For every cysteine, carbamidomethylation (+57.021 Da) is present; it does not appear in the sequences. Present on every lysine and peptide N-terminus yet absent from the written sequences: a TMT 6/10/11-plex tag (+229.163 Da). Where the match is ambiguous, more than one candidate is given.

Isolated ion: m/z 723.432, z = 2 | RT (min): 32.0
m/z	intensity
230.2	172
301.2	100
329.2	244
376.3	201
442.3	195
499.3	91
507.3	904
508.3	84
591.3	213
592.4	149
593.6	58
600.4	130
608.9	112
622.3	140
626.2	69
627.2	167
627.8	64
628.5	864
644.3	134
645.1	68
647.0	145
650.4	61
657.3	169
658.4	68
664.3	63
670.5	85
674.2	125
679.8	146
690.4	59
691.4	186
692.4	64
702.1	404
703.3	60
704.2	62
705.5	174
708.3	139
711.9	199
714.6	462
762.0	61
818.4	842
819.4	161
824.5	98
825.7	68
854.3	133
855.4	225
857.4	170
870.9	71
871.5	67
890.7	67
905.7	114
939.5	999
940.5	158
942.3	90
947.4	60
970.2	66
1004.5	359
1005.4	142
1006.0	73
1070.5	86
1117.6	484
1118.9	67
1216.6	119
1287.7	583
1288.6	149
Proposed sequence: VLGEPVDMK (prob. 99%)
Chemical formula: C59[13C]8H114N12[15N]2O18S; Monoisotopic mass: 1444.8365 Da; Bonds covered: 7 of 8; Source protein: ATP synthase subunit beta (atpD, P0ABB6); Residues: 91-99; Organism: Escherichia coli; Neutral mass: 1444.849 Da; Residues whose order the peaks leave open: P5-V6
Marked peaks: 301.2 = a1 | 329.2 = b1 | 376.3 = y1 | 442.3 = b2 | 499.3 = b3 | 507.3 = y2 | 508.3 = y2 isotope | 600.4 = a4 | 622.3 = y3 | 628.5 = b4 | 714.6 = precursor-H2O²⁺ | 818.4 = y5 | 819.4 = y5 isotope | 824.5 = b6 | 939.5 = b7 | 940.5 = b7 isotope | 947.4 = y6 | 1004.5 = y7 | 1005.4 = y7 isotope | 1070.5 = b8 | 1117.6 = y8

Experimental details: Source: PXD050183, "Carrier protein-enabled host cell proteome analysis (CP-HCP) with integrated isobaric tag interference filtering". Organism: Escherichia coli. DH5-alpha E. coli grown in LB, lysed, trypsin-digested, TMT-labelled and multiplexed with varying carrier proteome and BSA; analysed on Orbitrap Fusion by data-dependent MS2 or SPS-MS3 with real-time search. Conditions of this sample: strain: DH5-alpha; material: cell lysate digest; medium: LB broth. The protein sample was treated with trypsin for digestion. Tandem mass spectra were obtained on Orbitrap Fusion by means of CID fragmentation. The fragment scans are low resolution (about ±0.5 m/z).